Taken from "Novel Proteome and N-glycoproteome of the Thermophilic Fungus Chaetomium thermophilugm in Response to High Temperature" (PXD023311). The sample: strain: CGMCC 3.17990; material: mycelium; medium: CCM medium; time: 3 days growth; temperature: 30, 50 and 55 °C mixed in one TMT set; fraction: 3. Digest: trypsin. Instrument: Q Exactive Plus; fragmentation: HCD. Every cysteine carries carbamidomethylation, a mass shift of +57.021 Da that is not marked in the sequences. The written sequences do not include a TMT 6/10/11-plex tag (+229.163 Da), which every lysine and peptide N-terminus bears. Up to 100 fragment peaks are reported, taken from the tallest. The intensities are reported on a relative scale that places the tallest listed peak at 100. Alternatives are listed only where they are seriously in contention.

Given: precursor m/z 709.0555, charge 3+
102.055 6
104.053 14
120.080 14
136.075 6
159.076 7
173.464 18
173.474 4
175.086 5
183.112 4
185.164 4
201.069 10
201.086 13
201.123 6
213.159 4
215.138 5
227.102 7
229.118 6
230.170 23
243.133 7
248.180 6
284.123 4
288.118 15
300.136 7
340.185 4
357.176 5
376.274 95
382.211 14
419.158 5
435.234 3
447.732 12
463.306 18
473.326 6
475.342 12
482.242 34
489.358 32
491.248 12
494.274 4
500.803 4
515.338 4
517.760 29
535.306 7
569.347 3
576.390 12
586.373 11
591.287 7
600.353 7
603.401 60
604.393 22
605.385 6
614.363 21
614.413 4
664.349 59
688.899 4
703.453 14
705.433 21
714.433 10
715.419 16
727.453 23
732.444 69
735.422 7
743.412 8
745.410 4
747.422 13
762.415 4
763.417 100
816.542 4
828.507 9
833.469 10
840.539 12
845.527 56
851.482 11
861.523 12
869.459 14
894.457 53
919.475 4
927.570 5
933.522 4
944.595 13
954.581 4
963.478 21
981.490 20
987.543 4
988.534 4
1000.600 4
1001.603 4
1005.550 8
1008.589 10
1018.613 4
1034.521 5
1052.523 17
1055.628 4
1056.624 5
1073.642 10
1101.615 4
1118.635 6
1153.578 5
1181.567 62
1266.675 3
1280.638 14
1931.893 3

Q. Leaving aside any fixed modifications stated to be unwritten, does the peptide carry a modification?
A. No, nothing to report.

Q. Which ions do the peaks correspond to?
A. 102.055 = Imm-E | 104.053 = Imm-M | 120.080 = Imm-F | 159.076 = int(SA) | 185.164 = int(VL-28) | 201.086 = int(AE) | 201.123 = int(EV-28) | 213.159 = int(VL) | 215.138 = int(LE-28) | 229.118 = int(EV) | 230.170 = intact tag | 243.133 = int(LE) | 288.118 = int(SAE) | 357.176 = int(LEN) | 376.274 = y1 | 419.158 = int(MSAE) | 489.358 = y2 | 535.306 = b3 | 586.373 = y3-17 | 603.401 = y3 | 664.349 = b4 | 714.433 = y4-18 | 715.419 = y4-17 | 732.444 = y4 | 735.422 = a5 | 745.410 = b5-18 | 763.417 = b5 | 828.507 = y5-17 | 845.527 = y5 | 869.459 = y13^2 | 894.457 = b6 | 927.570 = y6-17 | 944.595 = y6 | 963.478 = b7-18 | 981.490 = b7 | 1034.521 = b8-18 | 1052.523 = b8 | 1055.628 = y7-18 | 1056.624 = y7-18 13C | 1073.642 = y7 | 1153.578 = a9 | 1181.567 = b9 | 1280.638 = b10

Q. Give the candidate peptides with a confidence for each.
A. GTFEVMSAEVLENLK (99%)

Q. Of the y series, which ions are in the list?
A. y1, y2, y3, y4, y5, y6, y7 and y13.

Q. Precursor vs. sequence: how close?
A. The calculated m/z is 709.0587, so the error is -4.5 ppm.

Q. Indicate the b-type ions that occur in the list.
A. b3, b4, b5, b6, b7, b8, b9 and b10.